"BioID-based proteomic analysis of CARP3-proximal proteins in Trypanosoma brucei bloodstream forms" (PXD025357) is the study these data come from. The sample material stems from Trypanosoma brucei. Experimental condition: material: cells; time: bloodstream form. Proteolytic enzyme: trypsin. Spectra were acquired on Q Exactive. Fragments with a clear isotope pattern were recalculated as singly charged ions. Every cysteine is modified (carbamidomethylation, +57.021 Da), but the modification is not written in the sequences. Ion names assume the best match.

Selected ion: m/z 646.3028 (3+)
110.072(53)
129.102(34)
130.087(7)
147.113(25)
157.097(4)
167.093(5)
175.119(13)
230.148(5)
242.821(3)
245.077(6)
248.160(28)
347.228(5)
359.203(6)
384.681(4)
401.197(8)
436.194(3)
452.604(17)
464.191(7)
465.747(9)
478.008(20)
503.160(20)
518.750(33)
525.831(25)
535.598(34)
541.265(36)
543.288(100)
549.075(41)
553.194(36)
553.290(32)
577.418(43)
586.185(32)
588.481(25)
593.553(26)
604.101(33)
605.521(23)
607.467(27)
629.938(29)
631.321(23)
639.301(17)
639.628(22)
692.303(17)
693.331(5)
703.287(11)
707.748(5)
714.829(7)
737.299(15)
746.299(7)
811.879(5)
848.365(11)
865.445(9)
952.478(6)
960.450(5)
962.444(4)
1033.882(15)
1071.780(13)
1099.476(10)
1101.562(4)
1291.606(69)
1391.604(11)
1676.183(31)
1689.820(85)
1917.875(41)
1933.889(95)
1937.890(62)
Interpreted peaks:
* 147.11 = y1 +K
* 248.16 = y2 +T
* 347.23 = y3 +V
* 865.45 = y8
* 952.48 = y9 +S
* 464.19 = b4
* 848.37 = b7 +QQQ
* 746.30 = b13 2+
* 129.10 = y1-H2O
* 130.09 = y1-NH3
* 230.15 = y2-H2O
* 703.29 = b6-NH3
* 737.30 = b13-H2O 2+
* 436.19 = a4
* 110.07 = imm(H)
Assignment: [Gln->pyro-Glu]-QNTHQQQHSTACSVVTK
Reliability: highly likely, 90%
Other possibilities: none in contention
Modifications: cyclisation to pyroglutamate on the N-terminus | Elemental formula: C78H125N27O29S | Error: +0.4 ppm | Explained intensity: 15% | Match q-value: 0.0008 | Protein: Translation-associated element 2 (Tb11.01.4630, Q382N0) | Protein positions: 792-808 | Taxon: Trypanosoma brucei | Observed mass: 1935.887 Da | Order not fixed by the main ion series: Q1-H4, T10-S13